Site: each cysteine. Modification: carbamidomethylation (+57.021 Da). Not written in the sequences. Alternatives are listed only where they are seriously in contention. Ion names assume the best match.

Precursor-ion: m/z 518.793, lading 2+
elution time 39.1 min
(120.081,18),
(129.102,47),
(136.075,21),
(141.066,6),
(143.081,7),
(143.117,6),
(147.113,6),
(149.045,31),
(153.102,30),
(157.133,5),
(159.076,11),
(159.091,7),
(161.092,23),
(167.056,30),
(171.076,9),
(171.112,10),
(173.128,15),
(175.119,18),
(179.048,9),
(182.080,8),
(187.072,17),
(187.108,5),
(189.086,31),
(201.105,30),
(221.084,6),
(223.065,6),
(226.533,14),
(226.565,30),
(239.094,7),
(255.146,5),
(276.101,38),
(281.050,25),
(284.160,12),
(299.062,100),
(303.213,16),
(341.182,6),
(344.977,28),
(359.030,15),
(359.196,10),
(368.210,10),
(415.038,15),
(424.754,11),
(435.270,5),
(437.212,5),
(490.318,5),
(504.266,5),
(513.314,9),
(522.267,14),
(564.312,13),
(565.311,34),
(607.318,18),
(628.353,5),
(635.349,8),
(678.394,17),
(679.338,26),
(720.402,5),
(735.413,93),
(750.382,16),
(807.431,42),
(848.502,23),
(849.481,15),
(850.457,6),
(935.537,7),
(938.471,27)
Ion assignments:
147.113,y(1) +K
303.213,y(2) +R
565.311,y(4) +FD
678.394,y(5) +I
735.413,y(6) +G
368.210,y(6)^2
848.502,y(7) +I
424.754,y(7)^2
935.537,y(8) +S
189.086,b(2) +TS
359.196,b(4) +IG
129.102,y(1)-H2O
171.076,b(2)-H2O
284.160,b(3)-H2O
341.182,b(4)-H2O
161.092,a(2)
120.081,immonium F
Suggested sequence: TSIGIFDRK
Certainty: almost certain
Bond coverage: 7 of 8 | From protein: Family 31 glycosyl hydrolase, alpha-glucosidase (Ferpe_1831, H9UED9) | Protein positions: 582-590 | Taxon: Fervidobacterium pennivorans | Observed mass: 1035.571 Da

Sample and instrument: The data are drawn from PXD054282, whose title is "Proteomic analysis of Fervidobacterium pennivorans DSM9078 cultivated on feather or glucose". Source species: Fervidobacterium pennivorans DSM 9078. Recorded for this sample: strain: DSM 9078; genome: CP003260. Digest: trypsin. Tandem mass spectra were obtained on Orbitrap Exploris 480.